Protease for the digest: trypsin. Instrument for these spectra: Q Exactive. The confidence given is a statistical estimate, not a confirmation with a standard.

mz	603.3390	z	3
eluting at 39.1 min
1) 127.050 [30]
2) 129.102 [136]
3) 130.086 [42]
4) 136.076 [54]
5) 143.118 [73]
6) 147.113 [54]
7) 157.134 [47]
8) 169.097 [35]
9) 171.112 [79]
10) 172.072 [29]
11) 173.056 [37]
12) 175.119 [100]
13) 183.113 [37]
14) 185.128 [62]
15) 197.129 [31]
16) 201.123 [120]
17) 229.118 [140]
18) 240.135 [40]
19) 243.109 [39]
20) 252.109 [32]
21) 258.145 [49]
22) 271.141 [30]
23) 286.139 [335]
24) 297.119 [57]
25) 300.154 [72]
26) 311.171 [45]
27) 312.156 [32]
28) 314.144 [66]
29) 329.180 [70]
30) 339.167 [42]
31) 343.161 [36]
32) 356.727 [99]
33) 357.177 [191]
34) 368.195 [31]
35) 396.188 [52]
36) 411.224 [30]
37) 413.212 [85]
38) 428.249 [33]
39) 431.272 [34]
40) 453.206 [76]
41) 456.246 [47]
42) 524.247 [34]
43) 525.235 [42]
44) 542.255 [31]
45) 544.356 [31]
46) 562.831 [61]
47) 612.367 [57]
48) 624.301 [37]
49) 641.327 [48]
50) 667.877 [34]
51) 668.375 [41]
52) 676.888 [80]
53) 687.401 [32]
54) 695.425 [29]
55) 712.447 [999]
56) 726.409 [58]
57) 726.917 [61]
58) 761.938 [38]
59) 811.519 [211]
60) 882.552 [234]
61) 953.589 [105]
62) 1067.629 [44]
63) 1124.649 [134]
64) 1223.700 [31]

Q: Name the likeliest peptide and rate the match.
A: GDLAVEVGNAAVPALQKR (almost certain, 99%)

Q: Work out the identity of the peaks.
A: int(AV-CO) (143.12); int(LA-CO) (157.13); int(PA) (169.10); int(AV) (171.11); int(GN) (172.07); b2 (173.06); y1 (175.12); int(LA) (185.13); int(VP) (197.13); int(DL-CO) (201.12); int(DL) (229.12); int(GNA) (243.11); a3 (258.15); int(VGN) (271.14); b3 (286.14); int(DLA) (300.15); int(GNAA) (314.14); a4 (329.18); b4-H2O (339.17); y6++ (356.73); b4 (357.18); a5 (428.25); y3 (431.27); b5 (456.25); y4 (544.36); y11++ (562.83); y12++ (612.37); y13-H2O++ (667.88); y13-NH3++ (668.38); y13++ (676.89); y6-NH3 (695.43); y6 (712.45); y15++ (761.94); y7 (811.52); y8 (882.55); y9 (953.59); y10 (1067.63); y11 (1124.65)